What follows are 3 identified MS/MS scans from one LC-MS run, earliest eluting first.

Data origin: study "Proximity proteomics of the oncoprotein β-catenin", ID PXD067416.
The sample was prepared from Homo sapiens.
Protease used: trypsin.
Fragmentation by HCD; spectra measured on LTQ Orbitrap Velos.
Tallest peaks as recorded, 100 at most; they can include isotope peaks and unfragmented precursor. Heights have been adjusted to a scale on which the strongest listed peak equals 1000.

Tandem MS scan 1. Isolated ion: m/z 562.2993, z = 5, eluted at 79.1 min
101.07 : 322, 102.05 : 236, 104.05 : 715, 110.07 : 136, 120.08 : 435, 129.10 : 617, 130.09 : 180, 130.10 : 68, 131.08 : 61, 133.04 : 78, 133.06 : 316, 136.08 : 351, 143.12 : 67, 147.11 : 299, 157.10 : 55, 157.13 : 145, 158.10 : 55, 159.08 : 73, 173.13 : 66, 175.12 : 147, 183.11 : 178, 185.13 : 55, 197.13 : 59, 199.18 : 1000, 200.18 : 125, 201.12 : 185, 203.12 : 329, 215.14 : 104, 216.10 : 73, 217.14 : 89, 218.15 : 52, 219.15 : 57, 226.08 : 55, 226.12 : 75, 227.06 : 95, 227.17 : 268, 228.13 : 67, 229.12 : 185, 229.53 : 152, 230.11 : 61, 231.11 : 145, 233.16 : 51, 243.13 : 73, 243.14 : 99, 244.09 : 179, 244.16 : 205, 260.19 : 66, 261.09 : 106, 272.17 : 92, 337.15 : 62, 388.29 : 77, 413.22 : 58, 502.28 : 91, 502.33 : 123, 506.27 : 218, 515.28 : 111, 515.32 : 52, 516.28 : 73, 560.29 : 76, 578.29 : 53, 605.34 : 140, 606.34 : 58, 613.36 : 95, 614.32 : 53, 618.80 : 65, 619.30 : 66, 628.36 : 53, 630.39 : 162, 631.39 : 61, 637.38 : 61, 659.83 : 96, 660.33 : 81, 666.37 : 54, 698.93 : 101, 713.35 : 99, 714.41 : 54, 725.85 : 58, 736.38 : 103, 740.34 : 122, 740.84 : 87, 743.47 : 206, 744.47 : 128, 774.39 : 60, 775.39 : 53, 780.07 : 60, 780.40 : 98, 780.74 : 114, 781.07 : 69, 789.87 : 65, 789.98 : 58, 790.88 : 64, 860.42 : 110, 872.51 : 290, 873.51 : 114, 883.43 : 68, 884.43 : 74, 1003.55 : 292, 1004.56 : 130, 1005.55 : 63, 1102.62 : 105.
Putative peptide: LLDQGEDLRHGLETQVMELQNKLK [very high, 99%]
PTMs: none
Chemical formula: C120H203N35O40S
Share of listed intensity explained: 47%
Bonds covered: 13 of 23
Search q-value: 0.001
Neutral mass: 2806.460 Da
Peak annotations: 199.18: a2 | 104.05: immonium M | 129.10: y1-H2O | 101.07: immonium Q | 147.11: y1 | 1003.55: y8 | 872.51: y7 | 227.17: b2 | 102.05: immonium E | 743.47: y6 | 130.09: y1-NH3 | 630.39: y5 | 110.07: immonium H | 1004.56: y8 isotope | 744.47: y6 isotope | 200.18: a2 isotope | 502.33: y4 | 780.74: y20 3+ 2nd isotope | 873.51: y7 isotope | 1102.62: y9 | 780.40: y20 3+ isotope | 613.36: y5-NH3 | 502.28: y8 2+ | 388.29: y3 | 884.43: b8 | 781.07: y20 3+ 3rd isotope | 130.10: y1-H2O isotope | 260.19: y2 | 1005.55: y8 2nd isotope | 631.39: y5 isotope | 780.07: y20 3+ | 666.37: y11 2+

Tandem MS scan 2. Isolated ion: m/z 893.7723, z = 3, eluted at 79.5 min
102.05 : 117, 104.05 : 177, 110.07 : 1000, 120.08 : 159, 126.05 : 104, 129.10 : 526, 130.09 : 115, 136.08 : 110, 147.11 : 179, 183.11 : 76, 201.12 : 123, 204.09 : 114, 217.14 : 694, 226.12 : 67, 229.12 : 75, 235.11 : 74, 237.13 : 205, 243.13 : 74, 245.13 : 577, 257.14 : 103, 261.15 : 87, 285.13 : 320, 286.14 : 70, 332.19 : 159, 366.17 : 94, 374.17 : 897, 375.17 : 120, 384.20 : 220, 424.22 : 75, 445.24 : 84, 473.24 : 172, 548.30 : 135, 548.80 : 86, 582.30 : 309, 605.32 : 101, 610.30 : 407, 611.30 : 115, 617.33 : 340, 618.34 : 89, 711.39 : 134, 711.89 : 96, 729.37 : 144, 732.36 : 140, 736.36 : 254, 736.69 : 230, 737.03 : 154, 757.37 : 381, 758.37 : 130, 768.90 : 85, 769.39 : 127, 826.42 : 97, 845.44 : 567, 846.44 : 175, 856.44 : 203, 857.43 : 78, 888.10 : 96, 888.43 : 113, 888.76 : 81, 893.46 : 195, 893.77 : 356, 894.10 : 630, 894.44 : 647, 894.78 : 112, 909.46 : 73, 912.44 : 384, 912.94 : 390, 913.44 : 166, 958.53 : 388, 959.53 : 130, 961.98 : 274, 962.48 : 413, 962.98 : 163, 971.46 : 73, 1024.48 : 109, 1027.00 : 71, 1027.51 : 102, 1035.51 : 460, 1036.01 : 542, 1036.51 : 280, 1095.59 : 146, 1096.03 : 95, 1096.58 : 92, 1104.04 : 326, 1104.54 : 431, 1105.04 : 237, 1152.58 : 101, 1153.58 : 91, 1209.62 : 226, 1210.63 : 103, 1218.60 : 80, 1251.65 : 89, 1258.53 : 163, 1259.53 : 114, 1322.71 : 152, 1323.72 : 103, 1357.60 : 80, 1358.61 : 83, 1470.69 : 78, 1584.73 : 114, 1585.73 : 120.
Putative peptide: MLEVHFVGDDDVLNHILDREGGAK [very high, 99%]
PTMs: none
Chemical formula: C116H183N33O38S
Share of listed intensity explained: 89%
Bonds covered: 18 of 23
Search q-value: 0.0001
Neutral mass: 2678.295 Da
Peak annotations: 110.07: immonium H | 374.17: b3 | 217.14: a2 | 894.44: p 3+ 2nd isotope | 894.10: p 3+ isotope | 245.13: b2 | 845.44: y8 | 1036.01: y19 2+ isotope | 129.10: y1-H2O | 1035.51: y19 2+ | 1104.54: y20 2+ isotope | 962.48: y18 2+ isotope | 610.30: b5 | 912.94: y17 2+ isotope | 958.53: y9 | 912.44: y17 2+ | 757.37: b6 | 893.77: p 3+ | 617.33: y6 | 1104.04: y20 2+ | 285.13: internal-HF | 582.30: a5 | 1036.51: y19 2+ 2nd isotope | 961.98: y18 2+ | 1105.04: y20 2+ 2nd isotope | 1209.62: y11 | 384.20: internal-VHF | 237.13: internal-VH | 856.44: b7 | 147.11: y1 | 104.05: immonium M | 846.44: y8 isotope | 473.24: b4 | 913.44: y17 2+ 2nd isotope | 1258.53: b11 | 962.98: y18 2+ 2nd isotope | 332.19: y4 | 120.08: immonium F | 1322.71: y12 | 1095.59: y10 | 729.37: a6 | 732.36: y7 | 548.30: y10 2+ | 711.39: y13 2+ | 758.37: b6 isotope | 959.53: y9 isotope | 769.39: y21 3+ | 201.12: y2-NH3 | 1585.73: b14 isotope | 375.17: b3 isotope | 102.05: immonium E | 611.30: b5 isotope | 130.09: y1-NH3 | 1259.53: b11 isotope | 1584.73: b14 | 888.43: p-NH3 3+ isotope | 894.78: p 3+ 3rd isotope | 257.14: internal-HF-CO | 1323.72: y12 isotope | 1210.63: y11 isotope | 1027.51: y19-NH3 2+ isotope | 605.32: y11 2+ | 826.42: y15 2+ | 711.89: y13 2+ isotope | 888.10: p-NH3 3+ | 366.17: internal-EVH | 1096.58: y10 isotope | 618.34: y6 isotope | 548.80: y10 2+ isotope | 768.90: y14 2+ | 445.24: a4 | 1358.61: b12 isotope | 888.76: p-NH3 3+ 2nd isotope | 1357.60: b12 | 1470.69: b13 | 857.43: b7 isotope | 229.12: internal-EV | 243.13: internal-LE | 1027.00: y19-NH3 2+ | 286.14: internal-HF isotope

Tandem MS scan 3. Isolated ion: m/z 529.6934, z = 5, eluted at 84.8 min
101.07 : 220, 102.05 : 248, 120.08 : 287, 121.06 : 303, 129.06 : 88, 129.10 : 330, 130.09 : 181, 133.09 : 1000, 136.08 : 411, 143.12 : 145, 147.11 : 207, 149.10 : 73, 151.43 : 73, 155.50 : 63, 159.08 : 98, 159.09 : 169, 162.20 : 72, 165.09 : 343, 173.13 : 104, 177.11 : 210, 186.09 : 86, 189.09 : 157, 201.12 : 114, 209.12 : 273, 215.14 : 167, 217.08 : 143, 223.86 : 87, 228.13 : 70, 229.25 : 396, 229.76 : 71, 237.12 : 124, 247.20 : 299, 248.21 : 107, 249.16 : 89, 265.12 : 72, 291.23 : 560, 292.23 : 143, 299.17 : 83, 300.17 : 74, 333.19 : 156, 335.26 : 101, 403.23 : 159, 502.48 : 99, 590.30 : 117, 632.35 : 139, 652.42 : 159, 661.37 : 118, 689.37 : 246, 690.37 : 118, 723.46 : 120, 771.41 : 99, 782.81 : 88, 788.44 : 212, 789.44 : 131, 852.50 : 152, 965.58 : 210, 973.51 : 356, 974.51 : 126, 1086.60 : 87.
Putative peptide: TGFRQVVQGLLSETYLEAHRIVK [very high, 99%]
PTMs: none
Chemical formula: C119H194N34O34
Share of listed intensity explained: 40%
Bonds covered: 11 of 22
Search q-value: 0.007
Neutral mass: 2643.431 Da
Peak annotations: 136.08: immonium Y | 973.51: b9 | 129.10: y1-H2O | 120.08: immonium F | 102.05: immonium E | 689.37: b6 | 101.07: immonium Q | 788.44: b7 | 965.58: y8 | 147.11: y1 | 130.09: y1-NH3 | 652.42: y5 | 852.50: y7 | 789.44: b7 isotope | 974.51: b9 isotope | 723.46: y6 | 661.37: a6 | 690.37: b6 isotope | 590.30: b5 | 771.41: b7-NH3 | 159.08: b2 | 1086.60: b10 | 299.17: internal-QGL